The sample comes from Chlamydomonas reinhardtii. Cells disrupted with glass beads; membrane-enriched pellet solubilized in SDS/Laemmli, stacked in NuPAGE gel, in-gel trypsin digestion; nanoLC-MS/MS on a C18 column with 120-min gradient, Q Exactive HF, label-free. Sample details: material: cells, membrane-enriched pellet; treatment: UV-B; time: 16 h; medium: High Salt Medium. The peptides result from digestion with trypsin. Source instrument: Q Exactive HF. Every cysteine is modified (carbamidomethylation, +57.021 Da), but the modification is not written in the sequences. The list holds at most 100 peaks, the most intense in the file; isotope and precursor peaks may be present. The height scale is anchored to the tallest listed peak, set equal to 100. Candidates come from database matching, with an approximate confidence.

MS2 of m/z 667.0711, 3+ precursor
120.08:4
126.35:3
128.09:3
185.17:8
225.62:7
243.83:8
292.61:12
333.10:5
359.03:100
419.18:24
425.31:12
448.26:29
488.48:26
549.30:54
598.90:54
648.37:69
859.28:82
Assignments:
- 448.26: y4
- 549.30: y5
- 648.37: y6
- 185.17: a2
- 120.08: imm F
Likeliest peptide: VIFLGQLPSGLLLVTGPFK
Posterior probability: 60%
Competing matches: none
Precursor neutral mass: 1998.191 Da